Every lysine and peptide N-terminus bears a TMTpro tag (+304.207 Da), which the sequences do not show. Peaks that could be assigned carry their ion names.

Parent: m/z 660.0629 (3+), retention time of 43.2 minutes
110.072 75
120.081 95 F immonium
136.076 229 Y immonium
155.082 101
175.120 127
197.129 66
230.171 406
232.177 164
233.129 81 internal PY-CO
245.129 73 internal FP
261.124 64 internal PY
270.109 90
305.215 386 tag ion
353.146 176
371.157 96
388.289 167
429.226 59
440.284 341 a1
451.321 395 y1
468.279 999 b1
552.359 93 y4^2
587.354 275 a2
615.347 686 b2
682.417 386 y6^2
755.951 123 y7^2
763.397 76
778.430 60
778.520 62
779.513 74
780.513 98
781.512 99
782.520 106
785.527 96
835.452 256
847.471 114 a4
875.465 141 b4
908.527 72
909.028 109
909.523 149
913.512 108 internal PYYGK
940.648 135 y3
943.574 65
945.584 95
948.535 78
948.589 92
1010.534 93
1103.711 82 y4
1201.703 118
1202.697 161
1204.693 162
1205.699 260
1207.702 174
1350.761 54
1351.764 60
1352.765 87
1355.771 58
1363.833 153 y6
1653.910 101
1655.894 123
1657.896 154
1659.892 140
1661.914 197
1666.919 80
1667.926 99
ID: YFPYYGKK
Conf.: almost certain
Also possible: -
Modified residues: only the fixed ones | Chemical formula: C79[13C]21H147N13[15N]6O21 | Monoisotopic mass: 1977.1546 Da | Precursor error: +6.2 ppm | Backbone bonds with an ion: 5 of 7 | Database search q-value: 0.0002 | Order taken from the database: P3-Y4, G6-K7

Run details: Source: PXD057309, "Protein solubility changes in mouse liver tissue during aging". The sample is from Mus musculus. Experimental condition: run type: fraction series; material: liver; fraction: 22. Protease: trypsin. The fragmentation method was HCD, and the measurements were made on Orbitrap Exploris 480.